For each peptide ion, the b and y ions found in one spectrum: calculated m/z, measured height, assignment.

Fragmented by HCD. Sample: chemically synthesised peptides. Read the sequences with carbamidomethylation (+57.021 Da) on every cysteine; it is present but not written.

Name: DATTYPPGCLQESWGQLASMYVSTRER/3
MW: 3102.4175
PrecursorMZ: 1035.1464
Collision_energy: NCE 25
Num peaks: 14
175.119 40 y1
187.071 66 b2
288.119 80 b3
389.167 101 b4
552.230 112 b5
649.283 24 b6
749.378 28 y13²⁺
842.417 19 y14²⁺
950.455 27 y16²⁺
1071.026 25 y18²⁺
1179.552 36 y20²⁺
1228.078 133 y21²⁺
1276.605 999 y22²⁺
1358.136 59 y23²⁺

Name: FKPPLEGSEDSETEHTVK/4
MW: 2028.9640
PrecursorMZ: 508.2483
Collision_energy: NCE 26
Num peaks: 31
147.113 146 y1
235.642 31 b4²⁺
242.648 19 y4²⁺
246.181 39 y2
276.171 272 b2
292.184 75 b5²⁺
347.229 156 y3
356.705 245 b6²⁺
357.693 41 y6²⁺
421.190 95 y11³⁺
440.197 30 y12³⁺
465.730 218 y8²⁺
470.276 134 b4
484.288 110 y4
523.243 371 y9²⁺
553.257 88 y15³⁺
583.360 173 b5
585.607 768 y16³⁺
587.765 248 y10²⁺
613.330 37 y5
628.306 332 y17³⁺
628.627 290 b17³⁺
631.281 305 y11²⁺
659.792 999 y12²⁺
712.403 94 b6
714.378 279 y6
724.313 518 y13²⁺
829.381 29 y15²⁺
843.421 93 y7
930.453 105 y8
1045.480 112 y9

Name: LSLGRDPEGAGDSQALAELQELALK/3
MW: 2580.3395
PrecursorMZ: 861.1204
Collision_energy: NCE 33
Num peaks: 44
147.113 346 y1
201.123 340 b2
260.197 328 y2
314.207 15 b3
331.234 559 y3
407.755 21 y7²⁺
434.730 11 b8²⁺
444.318 393 y4
463.241 38 b9²⁺
498.759 85 b10²⁺
527.330 149 b5
564.337 16 y10²⁺
573.361 329 y5
584.783 289 b12²⁺
628.299 325 b13²⁺
642.357 467 b6
692.329 232 b14²⁺
701.419 370 y6
727.847 552 b15²⁺
739.410 60 b7
784.389 65 b16²⁺
814.503 444 y7
819.908 37 b17²⁺
868.452 477 b8
884.429 61 b18²⁺
925.474 188 b9
943.546 545 y8
970.502 25 y19²⁺
996.511 330 b10
1014.583 999 y9
1053.532 149 b11
1069.522 20 b21²⁺
1127.667 521 y10
1134.577 20 y22²⁺
1168.559 394 b12
1198.704 384 y11
1234.635 25 y24²⁺
1255.591 176 b13
1326.763 38 y12
1383.650 74 b14
1413.795 35 y13
1454.687 130 b15
1567.771 33 b16
1638.808 21 b17

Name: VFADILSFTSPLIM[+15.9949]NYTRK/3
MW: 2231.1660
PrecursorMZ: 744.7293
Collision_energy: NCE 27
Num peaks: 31
147.113 9 y1
247.144 613 b2
303.214 16 y2
318.181 123 b3
404.262 26 y3
433.208 300 b4
471.247 8 y7²⁺
546.292 154 b5
567.325 31 y4
576.316 195 y9²⁺
619.832 142 y10²⁺
659.376 51 b6
670.356 185 y11²⁺
681.368 45 y5
743.890 313 y12²⁺
746.408 31 b7
787.406 966 y13²⁺
828.403 112 y6
843.948 999 y14²⁺
900.490 281 y15²⁺
941.487 53 y7
958.003 367 y16²⁺
993.522 882 y17²⁺
994.524 427 b9
1054.571 12 y8
1067.056 127 y18²⁺
1151.624 284 y9
1238.656 128 y10
1339.704 98 y11
1486.772 38 y12
1573.804 45 y13

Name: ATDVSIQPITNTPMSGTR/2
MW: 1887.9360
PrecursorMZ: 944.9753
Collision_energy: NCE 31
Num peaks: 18
173.092 23 b2
175.119 69 y1
288.119 171 b3
387.187 71 b4
420.220 34 y4
474.219 62 b5
587.798 33 y11²⁺
648.313 119 y6
715.362 31 b7
749.361 29 y7
863.404 53 y8
909.457 31 y17²⁺
964.452 108 y9
1077.536 27 y10
1174.589 999 y11
1302.647 286 y12
1415.731 96 y13
1502.763 105 y14

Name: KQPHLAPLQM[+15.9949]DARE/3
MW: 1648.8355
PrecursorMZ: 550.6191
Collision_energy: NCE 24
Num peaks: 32
148.060 86 y1
246.140 25 b4²⁺
257.161 30 b2
302.682 165 b5²⁺
304.162 6 y2
319.134 26 y5²⁺
338.200 366 b6²⁺
375.199 119 y3
383.163 75 y6²⁺
386.727 128 b7²⁺
439.705 8 y7²⁺
443.269 138 b8²⁺
488.232 999 y8²⁺
490.226 89 y4
491.272 111 b4
507.298 193 b9²⁺
523.750 178 y9²⁺
580.292 16 y10²⁺
580.816 56 b10²⁺
604.357 75 b5
637.261 205 y5
638.329 127 b11²⁺
648.822 31 y11²⁺
675.394 374 b6
697.348 236 y12²⁺
761.378 35 y13²⁺
765.320 193 y6
878.404 51 y7
885.531 44 b8
975.456 214 y8
1013.589 11 b9
1046.494 28 y9

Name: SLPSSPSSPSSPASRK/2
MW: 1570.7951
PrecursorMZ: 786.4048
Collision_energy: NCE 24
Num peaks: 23
147.113 2 y1
201.123 14 b2
298.176 6 b3
385.208 5 b4
458.746 2 y9²⁺
472.240 15 b5
550.788 47 y11²⁺
558.336 21 y5
594.304 41 y12²⁺
637.820 6 y13²⁺
645.368 3 y6
686.347 999 y14²⁺
713.352 4 b15²⁺
742.889 9 y15²⁺
743.357 12 b8
829.453 59 y8
916.485 12 y9
1003.517 10 y10
1014.474 5 b11
1100.569 123 y11
1187.601 18 y12
1274.634 14 y13
1371.686 42 y14

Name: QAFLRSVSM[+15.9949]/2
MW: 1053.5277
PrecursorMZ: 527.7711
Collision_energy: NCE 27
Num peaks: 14
166.053 775 y1
200.103 230 b2
253.085 999 y2
347.171 92 b3
352.154 38 y3
428.223 108 y7²⁺
439.186 43 y4
595.287 398 y5
616.357 28 b5
703.389 25 b6
708.371 414 y6
802.457 178 b7
855.439 825 y7
926.476 156 y8

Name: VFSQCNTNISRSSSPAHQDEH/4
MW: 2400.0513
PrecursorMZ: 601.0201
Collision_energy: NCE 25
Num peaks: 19
156.077 65 y1
247.144 324 b2
285.119 63 y2
333.136 24 y5²⁺
334.176 65 b3
417.180 32 y7²⁺
446.532 15 y12³⁺
593.938 106 y16³⁺
647.282 631 y17³⁺
654.312 32 b11²⁺
669.295 29 y12²⁺
689.968 105 y18³⁺
706.320 32 b19³⁺
718.979 999 y19³⁺
768.002 194 y20³⁺
833.382 64 y15²⁺
833.386 64 b15²⁺
890.404 68 y16²⁺
970.419 181 y17²⁺

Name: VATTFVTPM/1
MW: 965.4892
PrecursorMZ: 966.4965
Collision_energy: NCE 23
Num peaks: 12
247.111 143 y2
272.160 16 b3
348.159 225 y3
373.208 44 b4
447.227 20 y4
520.277 424 b5
594.296 48 y5
619.345 600 b6
695.343 31 y6
720.393 999 b7
796.391 29 y7
817.445 48 b8

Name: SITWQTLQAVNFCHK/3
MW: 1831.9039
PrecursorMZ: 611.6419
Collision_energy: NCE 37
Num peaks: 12
147.113 431 y1
201.123 999 b2
284.172 392 y2
302.171 111 b3
444.202 413 y3
591.271 305 y4
705.314 778 y5
804.382 465 y6
875.419 760 y7
1003.478 293 y8
1116.562 333 y9
1217.609 288 y10

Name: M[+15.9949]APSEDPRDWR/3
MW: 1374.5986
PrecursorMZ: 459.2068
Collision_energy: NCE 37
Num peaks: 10
175.119 211 y1
219.080 48 b2
316.667 21 y4²⁺
361.198 819 y2
365.193 999 y5²⁺
422.707 7 y6²⁺
476.225 55 y3
530.744 21 y8²⁺
579.270 59 y9²⁺
729.379 19 y5

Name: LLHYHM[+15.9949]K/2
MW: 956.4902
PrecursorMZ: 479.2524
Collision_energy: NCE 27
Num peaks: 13
147.113 214 y1
227.175 80 b2
294.148 151 y2
364.234 225 b3
366.168 999 y5²⁺
406.200 40 b6²⁺
422.710 282 y6²⁺
431.207 117 y3
527.298 31 b4
594.270 265 y4
664.357 39 b5
731.329 332 y5
811.392 83 b6

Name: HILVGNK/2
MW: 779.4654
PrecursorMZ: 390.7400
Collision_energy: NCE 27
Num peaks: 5
147.113 38 y1
251.150 427 b2
364.234 27 b3
417.246 120 y4
530.330 999 y5